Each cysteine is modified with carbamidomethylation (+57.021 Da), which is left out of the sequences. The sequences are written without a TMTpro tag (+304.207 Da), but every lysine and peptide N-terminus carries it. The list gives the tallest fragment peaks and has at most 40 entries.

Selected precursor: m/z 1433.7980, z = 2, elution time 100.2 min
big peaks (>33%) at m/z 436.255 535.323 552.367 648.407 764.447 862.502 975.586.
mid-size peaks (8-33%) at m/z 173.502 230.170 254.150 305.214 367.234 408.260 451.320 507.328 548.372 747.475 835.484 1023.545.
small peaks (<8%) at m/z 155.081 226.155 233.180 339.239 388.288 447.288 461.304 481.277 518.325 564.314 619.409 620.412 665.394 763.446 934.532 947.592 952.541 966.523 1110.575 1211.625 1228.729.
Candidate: MVLVDLPGVINTVTSGMAPDTK
Reliability: 0.99
Close rivals: -
PTMs: only the fixed ones
Calculated mass: 2865.5841 Da
Intensity explained: 87%
Bonds covered: 15 of 21
Protein: Dynamin-like GTPase OPA1, mitochondrial (Opa1, Q2TA68)
Location: 394-415
Protein's organism: Rattus norvegicus
Observed mass: 2865.581 Da
Assigned peaks: 155.081 (internal-PG) | 254.150 (internal-PGV) | 305.214 (whole tag) | 367.234 (internal-LPGV) | 408.260 (a1+) | 436.255 (b1+) | 451.320 (y1+) | 481.277 (internal-PGVIN) | 507.328 (a2+) | 535.323 (b2+) | 552.367 (y2+) | 620.412 (a3+) | 648.407 (b3+) | 747.475 (b4+) | 764.447 (y4+) | 835.484 (y5+) | 862.502 (b5+) | 947.592 (a6+) | 966.523 (y6+) | 975.586 (b6+) | 1023.545 (y7+) | 1110.575 (y8+) | 1211.625 (y9+) | 1228.729 (b9+)

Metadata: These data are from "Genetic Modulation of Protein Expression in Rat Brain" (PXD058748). Material from Rattus norvegicus was analysed. Recorded for this sample: material: whole brain. Protein digestion was performed with trypsin. Fragmentation was carried out by HCD, with Orbitrap Fusion as the instrument.